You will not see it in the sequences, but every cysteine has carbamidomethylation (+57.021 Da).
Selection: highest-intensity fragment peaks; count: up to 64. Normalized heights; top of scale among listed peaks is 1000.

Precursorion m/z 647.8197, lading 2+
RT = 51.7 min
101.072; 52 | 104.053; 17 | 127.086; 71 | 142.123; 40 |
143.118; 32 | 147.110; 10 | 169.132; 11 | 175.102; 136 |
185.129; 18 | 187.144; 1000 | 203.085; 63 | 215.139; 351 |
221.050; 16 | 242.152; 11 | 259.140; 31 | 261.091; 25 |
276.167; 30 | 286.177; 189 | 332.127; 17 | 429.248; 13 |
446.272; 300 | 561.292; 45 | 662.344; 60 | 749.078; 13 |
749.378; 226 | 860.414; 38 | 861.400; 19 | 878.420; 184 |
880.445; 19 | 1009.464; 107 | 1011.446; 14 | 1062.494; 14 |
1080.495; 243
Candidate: TIAMESTDGLTR [99%]
Modifications: none
Elemental formula: C52H91N15O21S
Intensity explained: 86%
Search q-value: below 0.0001
Species: Streptococcus pneumoniae
Stretches of unproven order: T1-I2, T7-D8, G9-L10, T11-R12
Ion assignments: 104.053 = imm M, 185.129 = internal IA, 187.144 = a2, 203.085 = internal AM, 215.139 = b2, 259.140 = y2-NH3, 261.091 = internal ME, 276.167 = y2, 286.177 = b3, 332.127 = internal AME, 429.248 = y4-NH3, 446.272 = y4, 662.344 = y6, 749.378 = y7, 860.414 = y8-H2O, 861.400 = y8-NH3, 878.420 = y8, 1009.464 = y9, 1062.494 = y10-H2O, 1080.495 = y10

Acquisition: Species listed for the study: Streptococcus pneumoniae TIGR4 and Streptococcus pneumoniae D39. Experimental condition: strain: TIGR4; genotype: wild type; material: cell lysate; extract: size-exclusion fractions 4-5, >10 kDa, SDS-PAGE band. Proteolysis: trypsin. Data were collected on Q Exactive HF.